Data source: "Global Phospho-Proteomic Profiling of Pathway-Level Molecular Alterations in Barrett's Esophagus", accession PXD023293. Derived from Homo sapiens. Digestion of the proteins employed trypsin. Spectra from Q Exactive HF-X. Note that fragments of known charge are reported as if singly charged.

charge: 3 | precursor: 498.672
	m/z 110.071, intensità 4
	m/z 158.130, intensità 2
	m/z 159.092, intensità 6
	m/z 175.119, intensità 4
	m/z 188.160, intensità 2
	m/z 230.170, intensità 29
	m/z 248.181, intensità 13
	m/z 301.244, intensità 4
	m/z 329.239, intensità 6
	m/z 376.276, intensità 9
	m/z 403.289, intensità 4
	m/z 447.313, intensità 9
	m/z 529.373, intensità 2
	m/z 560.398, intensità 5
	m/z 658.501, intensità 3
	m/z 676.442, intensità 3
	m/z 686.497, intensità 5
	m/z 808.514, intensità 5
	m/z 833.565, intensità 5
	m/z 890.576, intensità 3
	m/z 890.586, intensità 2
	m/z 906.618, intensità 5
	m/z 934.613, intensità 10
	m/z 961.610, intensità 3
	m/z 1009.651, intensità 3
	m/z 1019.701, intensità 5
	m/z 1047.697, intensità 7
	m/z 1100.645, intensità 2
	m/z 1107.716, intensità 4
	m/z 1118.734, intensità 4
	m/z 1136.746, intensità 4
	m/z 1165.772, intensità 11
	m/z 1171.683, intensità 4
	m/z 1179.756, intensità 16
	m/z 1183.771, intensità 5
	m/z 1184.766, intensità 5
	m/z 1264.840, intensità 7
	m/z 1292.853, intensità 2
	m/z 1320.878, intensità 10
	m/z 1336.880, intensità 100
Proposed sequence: (+229.16)-VK(+229.16)FTLAK(+229.16)
P(correct): 0.99
Modifications: a TMT 6/10/11-plex tag on the N-terminus, a TMT 6/10/11-plex tag on K2 and a TMT 6/10/11-plex tag on K7
Chemical formula: C63[13C]12H127N12[15N]3O15
Theoretical neutral mass: 1492.9950 Da
Intensity explained: 36%
Backbone bonds with an ion: 6 of 6
Protein's organism: Homo sapiens
Neutral mass: 1492.994 Da
Residues the ladder does not order: none
Interpreted peaks:
	m/z 110.071, intensità 4 = ?
	m/z 158.130, intensità 2 = ?
	m/z 159.092, intensità 6 = ?
	m/z 175.119, intensità 4 = ?
	m/z 188.160, intensità 2 = ?
	m/z 230.170, intensità 29 = whole tag
	m/z 248.181, intensità 13 = ?
	m/z 301.244, intensità 4 = a1+
	m/z 329.239, intensità 6 = b1+
	m/z 376.276, intensità 9 = y1+
	m/z 403.289, intensità 4 = ?
	m/z 447.313, intensità 9 = y2+
	m/z 529.373, intensità 2 = ?
	m/z 560.398, intensità 5 = y3+
	m/z 658.501, intensità 3 = a2+
	m/z 676.442, intensità 3 = ?
	m/z 686.497, intensità 5 = b2+
	m/z 808.514, intensità 5 = y5+
	m/z 833.565, intensità 5 = b3+
	m/z 890.576, intensità 3 = ?
	m/z 890.586, intensità 2 = ?
	m/z 906.618, intensità 5 = a4+
	m/z 934.613, intensità 10 = b4+
	m/z 961.610, intensità 3 = ?
	m/z 1009.651, intensità 3 = ?
	m/z 1019.701, intensità 5 = a5+
	m/z 1047.697, intensità 7 = b5+
	m/z 1100.645, intensità 2 = ?
	m/z 1107.716, intensità 4 = ?
	m/z 1118.734, intensità 4 = b6+
	m/z 1136.746, intensità 4 = ?
	m/z 1165.772, intensità 11 = y6+
	m/z 1171.683, intensità 4 = ?
	m/z 1179.756, intensità 16 = ?
	m/z 1183.771, intensità 5 = ?
	m/z 1184.766, intensità 5 = ?
	m/z 1264.840, intensità 7 = ?
	m/z 1292.853, intensità 2 = ?
	m/z 1320.878, intensità 10 = ?
	m/z 1336.880, intensità 100 = ?